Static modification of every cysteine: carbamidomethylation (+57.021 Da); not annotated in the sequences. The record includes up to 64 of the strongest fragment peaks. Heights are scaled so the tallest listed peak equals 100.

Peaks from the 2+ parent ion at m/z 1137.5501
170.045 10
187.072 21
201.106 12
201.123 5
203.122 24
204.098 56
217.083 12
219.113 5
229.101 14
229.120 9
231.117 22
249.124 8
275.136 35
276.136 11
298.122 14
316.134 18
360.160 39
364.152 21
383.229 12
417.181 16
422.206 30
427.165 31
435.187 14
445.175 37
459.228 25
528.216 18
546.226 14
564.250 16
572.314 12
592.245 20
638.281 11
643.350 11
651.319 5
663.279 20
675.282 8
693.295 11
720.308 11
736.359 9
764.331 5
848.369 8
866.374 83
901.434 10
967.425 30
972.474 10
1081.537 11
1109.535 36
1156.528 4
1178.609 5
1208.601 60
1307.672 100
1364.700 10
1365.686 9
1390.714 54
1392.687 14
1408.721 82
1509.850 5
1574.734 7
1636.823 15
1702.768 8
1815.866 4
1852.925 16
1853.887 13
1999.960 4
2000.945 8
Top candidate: MVEVLAEEAHVVTPMSEFAGQ
Match probability: 99%
Modified residues: none
Molecular formula: C99H156N24O33S2
Backbone bonds with an ion: 15 of 20
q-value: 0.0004
Peptide ends: one end was not made by the enzyme
What each peak is:
ion	m/z
y2	204.098
y3	275.136
y4	422.206
y6	638.281
y8	866.374
y9	967.425
y16	1702.768
y17	1815.866
b2	231.117
b3	360.160
b4	459.228
b5	572.314
b6	643.350
b8	901.434
b9	972.474
b10	1109.535
b11	1208.601
b12	1307.672
b13	1408.721
b15	1636.823
b18	1999.960
y2-NH3	187.072
y8-H2O	848.369
b13-H2O	1390.714
a2	203.122
a10	1081.537
PM-CO internal	201.106
VT internal	201.123
SE internal	217.083
FA internal	219.113
PM internal	229.101
VE internal	229.120
FAG internal	276.136
PMS-H2O internal	298.122
PMS internal	316.134
SEF internal	364.152
TPMS internal	417.181
SEFA internal	435.187
PMSE internal	445.175
PMSEF internal	592.245
PMSEFA internal	663.279

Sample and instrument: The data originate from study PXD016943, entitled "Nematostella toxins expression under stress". The sample comes from Nematostella vectensis. Conditions of this sample: material: whole polyps (3 females pooled); strain: North Carolina population; treatment: control (20 °C, normal conditions). Protease used: trypsin. Fragmentation: HCD; instrument: Q Exactive.